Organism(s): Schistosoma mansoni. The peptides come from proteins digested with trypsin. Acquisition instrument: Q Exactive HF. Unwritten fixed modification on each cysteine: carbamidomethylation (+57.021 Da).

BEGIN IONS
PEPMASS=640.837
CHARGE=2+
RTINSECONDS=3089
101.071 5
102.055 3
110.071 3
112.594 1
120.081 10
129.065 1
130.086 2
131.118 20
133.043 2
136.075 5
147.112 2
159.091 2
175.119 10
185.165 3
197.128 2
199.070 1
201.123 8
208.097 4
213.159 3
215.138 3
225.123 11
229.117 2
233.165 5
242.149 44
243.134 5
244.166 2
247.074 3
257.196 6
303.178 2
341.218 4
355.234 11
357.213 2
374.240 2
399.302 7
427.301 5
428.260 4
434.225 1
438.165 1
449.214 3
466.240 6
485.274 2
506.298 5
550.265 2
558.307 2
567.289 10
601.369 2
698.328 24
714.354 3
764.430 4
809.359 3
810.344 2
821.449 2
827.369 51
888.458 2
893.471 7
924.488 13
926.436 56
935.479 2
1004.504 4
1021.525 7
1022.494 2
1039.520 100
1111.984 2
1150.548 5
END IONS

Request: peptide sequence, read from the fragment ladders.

Given a precursor m/z of 640.837 and a charge of 2+, the neutral mass equals 1279.659 Da.

y series, read from the C-terminus, beginning at water plus a proton (19.018):
y1 175.119: +156.101 = R
y2 303.178: +128.059 = Q
y3 466.240: +163.062 = Y
y4 567.289: +101.049 = T
y5 698.328: +131.039 = M
y6 827.369: +129.041 = E
y7 926.436: +99.067 = V
y8 1039.520: +113.084 = L/I
How far from the last y ion to MH+? 241.15 = maybe L/I + Q; order not shown

b series | from N-terminus | start H+ (1.007):
b2 242.149: +241.142 = maybe L/I + Q; order not shown
b3 355.234: +113.085 = L/I

Result: (241.142 Da)LVEMTYQR, incomplete where a mass is shown. L = Leu or Ile.

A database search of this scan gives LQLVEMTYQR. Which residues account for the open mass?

Gap 241.142 -> LQ (241.143)
Its calculated mass is 1279.659 Da, and the precursor gives 1279.659.

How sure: almost certain, 99%
Fragment assignments:
175.119  y1
303.178  y2
466.240  y3
567.289  y4
698.328  y5
827.369  y6
926.436  y7
1039.520  y8
242.149  b2
355.234  b3
449.214  y3-NH3
550.265  y4-NH3
809.359  y6-H2O
810.344  y6-NH3
1022.494  y8-NH3
1150.548  y9-NH3
225.123  b2-NH3
185.165  int. LV-CO
201.123  int. VE-CO
213.159  int. LV
229.117  int. VE
341.218  int. QLV
101.071  immonium Q
102.055  immonium E
136.075  immonium Y
Apparently also in the isolation window: IFQEYVQNLK [z=2] - y1 147.112, y3 374.240, y5 601.369, y6 764.430, y7 893.471, y8 1021.525